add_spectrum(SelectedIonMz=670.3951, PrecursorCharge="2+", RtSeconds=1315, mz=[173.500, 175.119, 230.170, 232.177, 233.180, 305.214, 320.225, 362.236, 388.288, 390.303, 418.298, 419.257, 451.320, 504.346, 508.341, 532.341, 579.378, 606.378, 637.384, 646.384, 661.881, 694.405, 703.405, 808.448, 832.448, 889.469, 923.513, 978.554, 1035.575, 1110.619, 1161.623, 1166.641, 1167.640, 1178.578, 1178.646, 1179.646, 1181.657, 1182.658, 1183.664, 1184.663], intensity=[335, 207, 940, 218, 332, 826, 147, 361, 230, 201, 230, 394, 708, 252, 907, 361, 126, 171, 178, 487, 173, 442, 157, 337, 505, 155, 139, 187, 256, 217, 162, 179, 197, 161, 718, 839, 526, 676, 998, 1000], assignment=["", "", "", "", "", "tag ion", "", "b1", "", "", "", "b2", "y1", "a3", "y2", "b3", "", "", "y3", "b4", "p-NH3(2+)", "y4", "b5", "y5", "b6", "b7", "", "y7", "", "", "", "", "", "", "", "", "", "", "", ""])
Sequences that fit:
  [+304.2071]-GGLNGEGK[+304.2071] (prob. 99%)
Mods: a TMTpro tag on the N-terminus and a TMTpro tag on K8
Chemical formula: C45[13C]14H100N12[15N]4O18
Calculated mass: 1338.7753 Da
Error: +0.3 ppm
Bonds covered: 7 of 7
From protein: Ras and Rab interactor 1 (Rin1, P97680)
Position in protein: 734-741
Measured neutral mass: 1338.776 Da
Order taken from the database: none

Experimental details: This sample is of Rattus norvegicus origin. The digesting enzyme was trypsin. MS/MS on Orbitrap Fusion, fragmentation by HCD.